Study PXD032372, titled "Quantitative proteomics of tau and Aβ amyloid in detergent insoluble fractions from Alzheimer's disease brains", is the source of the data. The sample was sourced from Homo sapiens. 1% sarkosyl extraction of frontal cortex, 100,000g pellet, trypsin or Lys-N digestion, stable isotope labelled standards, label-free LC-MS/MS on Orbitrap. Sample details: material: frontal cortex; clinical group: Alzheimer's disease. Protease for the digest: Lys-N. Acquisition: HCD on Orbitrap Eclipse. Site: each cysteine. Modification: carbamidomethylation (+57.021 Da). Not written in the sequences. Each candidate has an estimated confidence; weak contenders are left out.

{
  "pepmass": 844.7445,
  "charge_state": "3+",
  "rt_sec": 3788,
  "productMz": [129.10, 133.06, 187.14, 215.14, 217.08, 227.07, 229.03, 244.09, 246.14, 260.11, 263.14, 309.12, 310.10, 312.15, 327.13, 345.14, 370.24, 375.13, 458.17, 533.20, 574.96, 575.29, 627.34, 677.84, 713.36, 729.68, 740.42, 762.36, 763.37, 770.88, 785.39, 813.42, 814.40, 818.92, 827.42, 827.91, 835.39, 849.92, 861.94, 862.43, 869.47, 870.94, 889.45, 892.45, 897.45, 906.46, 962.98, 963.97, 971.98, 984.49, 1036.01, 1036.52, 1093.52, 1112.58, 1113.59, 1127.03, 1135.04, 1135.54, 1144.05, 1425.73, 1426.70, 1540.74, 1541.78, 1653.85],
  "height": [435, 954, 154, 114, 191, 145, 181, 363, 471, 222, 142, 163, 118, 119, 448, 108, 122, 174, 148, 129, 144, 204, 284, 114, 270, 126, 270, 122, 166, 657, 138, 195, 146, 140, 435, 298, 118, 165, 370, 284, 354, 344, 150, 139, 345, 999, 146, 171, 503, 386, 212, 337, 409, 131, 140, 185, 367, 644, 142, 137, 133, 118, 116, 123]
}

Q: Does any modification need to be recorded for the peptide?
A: The answer is no.

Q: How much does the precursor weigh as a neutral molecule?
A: By the relation M = (m/z − 1.00728) × 3, M is 2531.212 Da.

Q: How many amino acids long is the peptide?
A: Peptide length = 22 residues.

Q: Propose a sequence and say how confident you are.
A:
1. KQLQELEDKQNADISAMQDTIN (high, 99%)

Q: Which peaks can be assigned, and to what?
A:
  133.06 y1
  246.14 y2
  370.24 b3
  627.34 b5
  740.42 b6
  869.47 b7
  984.49 b8
  1112.58 b9
  677.84 b11++
  1425.73 b12
  713.36 b12++
  1540.74 b13
  770.88 b13++
  1653.85 b14
  827.42 b14++
  870.94 b15++
  906.46 b16++
  971.98 b17++
  1036.01 b18++
  1093.52 b19++
  1144.05 b20++
  762.36 b13-NH3++
  818.92 b14-NH3++
  861.94 b15-H2O++
  862.43 b15-NH3++
  897.45 b16-H2O++
  962.98 b17-H2O++
  1135.04 b20-H2O++
  1135.54 b20-NH3++
  187.14 int TI-CO
  215.14 int TI
  217.08 int DT
  244.09 int QD
  260.11 int MQ
  327.13 int QDT-H2O
  345.14 int QDT
  375.13 int MQD
  1113.59 b9 isotope